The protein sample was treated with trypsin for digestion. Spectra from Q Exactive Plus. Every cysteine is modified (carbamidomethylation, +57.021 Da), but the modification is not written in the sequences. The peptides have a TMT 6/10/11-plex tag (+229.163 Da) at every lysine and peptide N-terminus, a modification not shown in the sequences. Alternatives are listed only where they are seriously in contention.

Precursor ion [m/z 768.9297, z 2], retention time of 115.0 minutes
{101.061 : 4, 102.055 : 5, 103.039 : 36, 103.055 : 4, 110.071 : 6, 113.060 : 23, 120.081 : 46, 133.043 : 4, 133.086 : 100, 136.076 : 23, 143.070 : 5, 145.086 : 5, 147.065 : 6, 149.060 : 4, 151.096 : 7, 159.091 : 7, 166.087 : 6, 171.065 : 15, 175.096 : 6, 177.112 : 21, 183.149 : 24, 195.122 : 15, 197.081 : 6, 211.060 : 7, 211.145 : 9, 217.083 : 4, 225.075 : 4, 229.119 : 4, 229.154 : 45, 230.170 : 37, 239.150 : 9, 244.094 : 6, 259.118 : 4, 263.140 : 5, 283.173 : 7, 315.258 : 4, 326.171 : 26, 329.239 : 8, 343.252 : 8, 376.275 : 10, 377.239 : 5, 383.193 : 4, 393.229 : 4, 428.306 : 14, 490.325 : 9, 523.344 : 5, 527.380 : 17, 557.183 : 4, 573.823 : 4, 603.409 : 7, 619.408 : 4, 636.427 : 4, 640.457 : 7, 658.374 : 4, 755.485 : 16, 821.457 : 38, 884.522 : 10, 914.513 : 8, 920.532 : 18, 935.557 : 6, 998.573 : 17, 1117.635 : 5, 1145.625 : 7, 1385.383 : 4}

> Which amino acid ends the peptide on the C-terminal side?
L/I, that is, leucine or isoleucine.

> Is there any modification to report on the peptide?
None.

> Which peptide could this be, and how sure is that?
#1 VVVLDENFYPL 99%

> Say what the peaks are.
102.055 [imm(E)], 120.081 [imm(F)], 136.076 [imm(Y)], 211.145 [y2-H2O], 229.154 [y2], 230.170 [cleaved tag], 329.239 [b1], 428.306 [b2], 527.380 [b3], 640.457 [b4], 755.485 [b5], 884.522 [b6], 998.573 [b7], 1145.625 [b8]

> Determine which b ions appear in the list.
b1, b2, b3, b4, b5, b6, b7 and b8.

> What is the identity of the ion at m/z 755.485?
m/z 755.485, ion b5, the first 5 residues (VVVLD), charge 1+.

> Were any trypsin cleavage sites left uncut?
Zero missed sites.